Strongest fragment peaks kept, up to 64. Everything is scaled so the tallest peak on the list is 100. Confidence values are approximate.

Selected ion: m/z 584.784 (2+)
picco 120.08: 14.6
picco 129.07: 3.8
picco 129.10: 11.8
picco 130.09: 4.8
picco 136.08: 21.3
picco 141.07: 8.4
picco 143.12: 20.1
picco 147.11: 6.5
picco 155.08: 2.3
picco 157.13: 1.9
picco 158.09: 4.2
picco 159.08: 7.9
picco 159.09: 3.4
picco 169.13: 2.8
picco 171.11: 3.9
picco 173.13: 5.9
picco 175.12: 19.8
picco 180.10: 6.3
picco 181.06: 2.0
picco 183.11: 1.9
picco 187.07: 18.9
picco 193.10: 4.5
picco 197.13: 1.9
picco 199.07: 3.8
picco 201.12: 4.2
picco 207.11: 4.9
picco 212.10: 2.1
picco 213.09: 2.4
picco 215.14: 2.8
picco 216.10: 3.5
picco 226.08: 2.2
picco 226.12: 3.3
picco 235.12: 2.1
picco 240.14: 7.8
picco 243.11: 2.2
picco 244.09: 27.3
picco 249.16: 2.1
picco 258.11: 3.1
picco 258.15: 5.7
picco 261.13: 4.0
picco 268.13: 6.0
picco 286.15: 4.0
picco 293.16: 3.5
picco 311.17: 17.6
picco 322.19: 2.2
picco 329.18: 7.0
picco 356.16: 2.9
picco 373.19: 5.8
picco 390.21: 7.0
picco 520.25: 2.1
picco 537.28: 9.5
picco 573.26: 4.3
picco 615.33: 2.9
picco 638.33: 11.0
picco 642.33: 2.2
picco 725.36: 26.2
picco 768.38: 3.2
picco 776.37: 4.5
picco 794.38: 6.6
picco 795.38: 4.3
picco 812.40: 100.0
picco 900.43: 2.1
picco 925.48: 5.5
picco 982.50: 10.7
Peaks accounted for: 175.12 [y1], 390.21 [y3], 537.28 [y4], 638.33 [y5], 725.36 [y6], 812.40 [y7], 925.48 [y8], 982.50 [y9], 187.07 [b2], 244.09 [b3], 158.09 [y1-NH3], 286.15 [y2-NH3], 373.19 [y3-NH3], 520.25 [y4-NH3], 794.38 [y7-H2O], 226.08 [b3-H2O], 159.08 [a2], 216.10 [a3], 143.12 [GI-CO internal], 171.11 [GI internal], 173.13 [IS-CO internal], 183.11 [IS-H2O internal], 201.12 [IS internal], 240.14 [GIS-H2O internal], 258.15 [GIS internal], 120.08 [imm F]
Top hit: ADGISSTFSQR
Confidence: 0.99
Mods: none | Elemental formula: C48H77N15O19 | Cleavages seen: 8 of 10 | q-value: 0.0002 | Species: Homo sapiens | Precursor neutral mass: 1167.553 Da | Residues the ladder does not order: A1-D2, S9-Q10

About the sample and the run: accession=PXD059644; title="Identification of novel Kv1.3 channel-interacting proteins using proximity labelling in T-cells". The sample comes from Homo sapiens. Sample details: strain: Jurkat clone E6-1; material: cells; medium: RPMI-1640 with 10% FBS. Protease: trypsin. Note that the instrument was Q Exactive. The software merged each recognised isotope cluster into one peak at charge 1.